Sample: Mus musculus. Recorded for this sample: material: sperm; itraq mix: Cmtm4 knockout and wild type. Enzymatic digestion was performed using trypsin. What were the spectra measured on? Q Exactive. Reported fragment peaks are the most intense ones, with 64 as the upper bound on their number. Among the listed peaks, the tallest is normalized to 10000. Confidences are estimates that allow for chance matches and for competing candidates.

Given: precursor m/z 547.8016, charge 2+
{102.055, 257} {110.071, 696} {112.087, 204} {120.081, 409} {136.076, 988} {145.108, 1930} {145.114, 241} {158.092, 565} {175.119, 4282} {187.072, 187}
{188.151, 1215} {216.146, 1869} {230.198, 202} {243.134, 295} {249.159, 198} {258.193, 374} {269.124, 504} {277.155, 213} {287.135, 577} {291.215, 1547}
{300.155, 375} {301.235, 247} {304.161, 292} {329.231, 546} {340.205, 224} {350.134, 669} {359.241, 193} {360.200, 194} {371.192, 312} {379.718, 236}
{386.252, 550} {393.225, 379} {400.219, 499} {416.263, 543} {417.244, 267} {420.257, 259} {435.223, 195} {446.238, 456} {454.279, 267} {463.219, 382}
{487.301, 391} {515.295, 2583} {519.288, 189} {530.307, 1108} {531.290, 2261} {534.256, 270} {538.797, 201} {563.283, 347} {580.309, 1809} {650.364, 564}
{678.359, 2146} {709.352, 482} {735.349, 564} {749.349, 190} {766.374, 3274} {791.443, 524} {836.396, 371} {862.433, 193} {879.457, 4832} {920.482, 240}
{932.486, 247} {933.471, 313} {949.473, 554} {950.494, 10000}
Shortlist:
1. [iTRAQ4plex]-ALGEYLER, 99%
Mods: an iTRAQ 4-plex tag on the N-terminus
Intensity explained: 60%
Backbone bonds with an ion: 7 of 7
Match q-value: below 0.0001
Protein: Cytoplasmic dynein 1 heavy chain 1 (Dync1h1, Q9JHU4)
Position in protein: 1612-1619
Organism: Mus musculus
Measured neutral mass: 1093.589 Da
Order taken from the database: none
Peak identities:
{102.055, 257} [immonium E] {110.071, 696} [unassigned] {112.087, 204} [immonium R-17] {120.081, 409} [unassigned] {136.076, 988} [immonium Y] {145.108, 1930} [cleaved tag] {145.114, 241} [unassigned] {158.092, 565} [y1-17] {175.119, 4282} [y1] {187.072, 187} [int(GE)]
{188.151, 1215} [a1] {216.146, 1869} [b1] {230.198, 202} [unassigned] {243.134, 295} [int(LE)] {249.159, 198} [int(YL-28)] {258.193, 374} [unassigned] {269.124, 504} [unassigned] {277.155, 213} [int(YL)] {287.135, 577} [y2-17] {291.215, 1547} [unassigned]
{300.155, 375} [int(LGE)] {301.235, 247} [a2] {304.161, 292} [y2] {329.231, 546} [b2] {340.205, 224} [unassigned] {350.134, 669} [int(GEY)] {359.241, 193} [unassigned] {360.200, 194} [unassigned] {371.192, 312} [unassigned] {379.718, 236} [unassigned]
{386.252, 550} [b3] {393.225, 379} [unassigned] {400.219, 499} [y3-17] {416.263, 543} [unassigned] {417.244, 267} [y3] {420.257, 259} [unassigned] {435.223, 195} [unassigned] {446.238, 456} [unassigned] {454.279, 267} [unassigned] {463.219, 382} [int(LGEY)]
{487.301, 391} [a4] {515.295, 2583} [b4] {519.288, 189} [unassigned] {530.307, 1108} [unassigned] {531.290, 2261} [unassigned] {534.256, 270} [unassigned] {538.797, 201} [precursor-18^2] {563.283, 347} [y4-17] {580.309, 1809} [y4] {650.364, 564} [a5]
{678.359, 2146} [b5] {709.352, 482} [y5] {735.349, 564} [unassigned] {749.349, 190} [y6-17] {766.374, 3274} [y6] {791.443, 524} [b6] {836.396, 371} [unassigned] {862.433, 193} [y7-17] {879.457, 4832} [y7] {920.482, 240} [b7]
{932.486, 247} [unassigned] {933.471, 313} [unassigned] {949.473, 554} [unassigned] {950.494, 10000} [unassigned]